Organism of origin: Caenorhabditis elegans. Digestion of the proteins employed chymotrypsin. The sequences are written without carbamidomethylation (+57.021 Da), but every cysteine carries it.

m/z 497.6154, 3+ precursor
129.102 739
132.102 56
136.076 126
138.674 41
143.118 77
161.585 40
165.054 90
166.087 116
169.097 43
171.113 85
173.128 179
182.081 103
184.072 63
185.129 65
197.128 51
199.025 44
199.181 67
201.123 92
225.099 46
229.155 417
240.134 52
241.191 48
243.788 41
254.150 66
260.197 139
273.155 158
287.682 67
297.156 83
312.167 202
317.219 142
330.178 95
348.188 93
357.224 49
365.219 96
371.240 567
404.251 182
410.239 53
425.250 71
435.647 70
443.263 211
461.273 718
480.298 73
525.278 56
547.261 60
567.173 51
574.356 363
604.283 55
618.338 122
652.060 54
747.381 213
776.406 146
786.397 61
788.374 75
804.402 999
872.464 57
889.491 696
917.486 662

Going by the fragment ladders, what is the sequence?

The 3+ precursor at m/z 497.6154 corresponds to a neutral mass of 1489.824 Da.

From a start of water plus a proton (19.018), the y ions read from the C-terminal end:
y1 132.102: +113.084 = L/I
y2 260.197: +128.095 = K
y3 317.219: +57.022 = G
y4 404.251: +87.032 = S
y5 461.273: +57.022 = G
y6 574.356: +113.083 = L/I
Beyond the last y ion, up to the whole peptide (MH+): 916.48 = a gap, not read here

Here is the b series, read from the N-terminus and starting from a proton (1.007):
b2 201.123: +200.116 = a gap, perhaps L/I + S, or T + V
b3 357.224: +156.101 = R
b5 618.338: +261.114 = a gap, perhaps F + N
b6 747.381: +129.043 = E
b7 804.402: +57.021 = G
b8 917.486: +113.084 = L/I

Result: {200.116}R{261.114}EGLLGSGKL, incomplete where a mass is shown. Any L could be I.

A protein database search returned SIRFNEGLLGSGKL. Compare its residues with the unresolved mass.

The gap of 200.116 is SI, calculated 200.116.
The gap of 261.114 is FN, calculated 261.111.
Peptide mass: 1489.825 Da (calculated).

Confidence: confident
Peak identities: 132.102 y1; 143.118 int GL-CO; 171.113 int GL; 173.128 a2; 201.123 b2; 260.197 y2; 273.155 int SGK; 287.682 y6++; 317.219 y3; 330.178 int GSGK; 357.224 b3; 404.251 y4; 443.263 y5-H2O; 461.273 y5; 547.261 int RFNE; 574.356 y6; 618.338 b5; 747.381 b6; 776.406 a7; 786.397 b7-H2O; 804.402 b7; 889.491 a8; 917.486 b8